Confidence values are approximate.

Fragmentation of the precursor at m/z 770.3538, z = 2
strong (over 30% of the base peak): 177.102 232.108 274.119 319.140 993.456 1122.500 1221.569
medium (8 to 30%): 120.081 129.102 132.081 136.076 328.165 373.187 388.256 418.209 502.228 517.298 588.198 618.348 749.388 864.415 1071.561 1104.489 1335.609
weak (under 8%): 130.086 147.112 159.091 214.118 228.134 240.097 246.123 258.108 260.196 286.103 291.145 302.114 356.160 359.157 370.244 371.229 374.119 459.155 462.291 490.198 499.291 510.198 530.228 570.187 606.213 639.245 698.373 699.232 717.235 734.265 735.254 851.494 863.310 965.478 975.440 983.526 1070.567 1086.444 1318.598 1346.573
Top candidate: (+57.02)-FNVEEDMTEQIK (prob. 0.75)
Observed mass: 1538.693 Da
Peak annotations: immonium F = 120.081; y1-H2O = 129.102; y1-NH3 = 130.086; y1 = 147.112; a1 = 177.102; internal-NV = 214.118; internal-EQ-H2O = 240.097; internal-EQ = 258.108; y2 = 260.196; a2 = 291.145; b2-NH3 = 302.114; b2 = 319.140; internal-TEQ = 359.157; y3-H2O = 370.244; y3-NH3 = 371.229; internal-EED = 374.119; y3 = 388.256; b3 = 418.209; internal-MTEQ = 490.198; y4-H2O = 499.291; y4 = 517.298; b4-NH3 = 530.228; y5 = 618.348; y6 = 749.388; y7 = 864.415; y8-H2O = 975.440; y8 = 993.456; y9-H2O = 1104.489; y9 = 1122.500; y10 = 1221.569; y11 = 1335.609

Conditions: Source organism: Homo sapiens. Conditions of this sample: strain: HEK293T; material: cells; genotype: 3x-FLAG-viperin overexpression; treatment: anti-FLAG pull-down; extract: anti-FLAG immunoprecipitation. Proteins were digested with trypsin. How were the spectra acquired? On Orbitrap Fusion, using HCD.